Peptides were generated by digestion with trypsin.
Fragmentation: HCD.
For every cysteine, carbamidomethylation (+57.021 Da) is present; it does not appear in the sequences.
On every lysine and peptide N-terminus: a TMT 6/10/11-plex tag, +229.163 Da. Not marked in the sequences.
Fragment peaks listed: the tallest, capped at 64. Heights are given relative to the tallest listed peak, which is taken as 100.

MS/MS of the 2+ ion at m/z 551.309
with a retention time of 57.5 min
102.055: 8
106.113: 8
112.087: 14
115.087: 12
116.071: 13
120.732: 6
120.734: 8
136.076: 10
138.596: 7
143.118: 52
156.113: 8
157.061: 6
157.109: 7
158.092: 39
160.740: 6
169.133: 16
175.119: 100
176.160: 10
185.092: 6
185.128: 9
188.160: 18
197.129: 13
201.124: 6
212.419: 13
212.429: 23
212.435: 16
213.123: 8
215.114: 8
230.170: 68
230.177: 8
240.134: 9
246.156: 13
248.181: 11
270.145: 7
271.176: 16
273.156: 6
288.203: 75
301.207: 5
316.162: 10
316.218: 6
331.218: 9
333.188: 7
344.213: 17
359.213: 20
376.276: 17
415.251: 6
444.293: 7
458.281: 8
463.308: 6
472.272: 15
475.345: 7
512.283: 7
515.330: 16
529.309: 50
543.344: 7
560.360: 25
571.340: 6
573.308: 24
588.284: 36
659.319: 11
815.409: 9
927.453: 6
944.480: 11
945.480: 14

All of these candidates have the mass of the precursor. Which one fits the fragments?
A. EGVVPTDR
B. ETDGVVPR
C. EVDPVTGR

Answer C: EVDPVTGR.

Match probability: 90%
Interpreted peaks: 102.06 [imm(E)], 112.09 [imm(R-NH3)], 157.11 [y1-H2O], 158.09 [y1-NH3], 175.12 [y1], 215.11 [y2-NH3], 230.17 [whole tag], 316.16 [y3-NH3], 331.22 [a1], 333.19 [y3], 359.21 [b1], 458.28 [b2], 512.28 [y5-NH3], 529.31 [y5], 573.31 [b3]